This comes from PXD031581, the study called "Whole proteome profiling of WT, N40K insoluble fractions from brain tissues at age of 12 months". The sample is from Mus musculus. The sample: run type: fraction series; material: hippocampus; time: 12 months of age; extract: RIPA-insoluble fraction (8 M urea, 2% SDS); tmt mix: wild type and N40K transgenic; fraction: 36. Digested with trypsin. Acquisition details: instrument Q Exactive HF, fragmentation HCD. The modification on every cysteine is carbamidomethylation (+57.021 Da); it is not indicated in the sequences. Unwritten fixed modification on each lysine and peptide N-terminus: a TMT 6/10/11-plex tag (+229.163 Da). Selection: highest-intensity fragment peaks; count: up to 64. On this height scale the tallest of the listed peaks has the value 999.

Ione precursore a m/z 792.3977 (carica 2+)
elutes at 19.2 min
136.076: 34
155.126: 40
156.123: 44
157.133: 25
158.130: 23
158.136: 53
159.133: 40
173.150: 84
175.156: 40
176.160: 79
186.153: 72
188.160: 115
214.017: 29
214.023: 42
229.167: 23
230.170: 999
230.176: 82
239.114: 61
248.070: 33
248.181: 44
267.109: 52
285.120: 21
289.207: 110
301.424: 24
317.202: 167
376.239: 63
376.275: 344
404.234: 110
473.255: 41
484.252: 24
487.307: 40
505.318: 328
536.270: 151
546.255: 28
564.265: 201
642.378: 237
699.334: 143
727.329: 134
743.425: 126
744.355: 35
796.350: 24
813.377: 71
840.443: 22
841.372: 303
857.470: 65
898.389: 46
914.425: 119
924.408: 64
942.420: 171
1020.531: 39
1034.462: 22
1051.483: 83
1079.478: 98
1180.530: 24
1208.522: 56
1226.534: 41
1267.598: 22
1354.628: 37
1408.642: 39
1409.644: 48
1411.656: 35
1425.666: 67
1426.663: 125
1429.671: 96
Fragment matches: y1 at 376.275, y2 at 505.318, y3 at 642.378, y4 at 743.425, y5 at 857.470, y6 at 1020.531, y8 at 1267.598, b1 at 317.202, b2 at 404.234, b3 at 564.265, b4 at 727.329, b5 at 841.372, b6 at 942.420, b7 at 1079.478, b8 at 1208.522, y2-H2O at 487.307, y5-NH3 at 840.443, b3-H2O at 546.255, b6-H2O at 924.408, a1 at 289.207, a2 at 376.239, a3 at 536.270, a4 at 699.334, a5 at 813.377, a6 at 914.425, a7 at 1051.483, a8 at 1180.530, int TH at 239.114, int SC at 248.070, int HE at 267.109, Y immonium at 136.076, tag ion at 230.170
Interpretation: SSCYNTHEK
Match confidence: 0.99
Mods: only the fixed ones
Elemental formula: C61[13C]8H108N16[15N]2O22S
Theoretical neutral mass: 1582.7815 Da
Precursor mass error: -0.4 ppm
Intensity explained: 74%
Backbone bonds with an ion: 8 of 8
From protein: Glutamate receptor ionotropic, NMDA 2B (Grin2b, Q01097)
Residues: 319-327
Protein's organism: Mus musculus
Order not fixed by the main ion series: none